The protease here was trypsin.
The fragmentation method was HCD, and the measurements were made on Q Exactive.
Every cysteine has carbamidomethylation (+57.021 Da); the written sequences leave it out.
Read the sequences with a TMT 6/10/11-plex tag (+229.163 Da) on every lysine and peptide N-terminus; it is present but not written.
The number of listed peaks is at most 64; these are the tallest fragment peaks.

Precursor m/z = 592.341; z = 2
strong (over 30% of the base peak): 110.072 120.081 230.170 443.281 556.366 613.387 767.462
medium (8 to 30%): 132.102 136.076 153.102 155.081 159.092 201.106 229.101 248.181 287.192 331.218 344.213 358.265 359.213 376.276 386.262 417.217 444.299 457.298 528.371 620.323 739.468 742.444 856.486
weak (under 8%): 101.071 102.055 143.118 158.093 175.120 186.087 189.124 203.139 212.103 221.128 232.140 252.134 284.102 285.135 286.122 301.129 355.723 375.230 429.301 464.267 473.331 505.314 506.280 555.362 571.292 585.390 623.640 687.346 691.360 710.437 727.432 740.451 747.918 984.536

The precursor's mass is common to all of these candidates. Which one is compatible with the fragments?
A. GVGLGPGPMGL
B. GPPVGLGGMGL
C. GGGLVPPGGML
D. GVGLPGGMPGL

A - GVGLGPGPMGL. The matched b and y ions number 11 for A, 3 for B, 6 for C and 9 for D.

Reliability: 99%
Peak assignments: 132.102 is y1, 189.124 is y2, 417.217 is y4, 571.292 is y6, 287.192 is b1, 386.262 is b2, 443.281 is b3, 556.366 is b4, 613.387 is b5, 710.437 is b6, 767.462 is b7, 358.265 is a2, 528.371 is a4, 585.390 is a5, 739.468 is a7, 212.103 is int. GPG, 252.134 is int. PGP, 286.122 is int. GPM, 230.170 is whole tag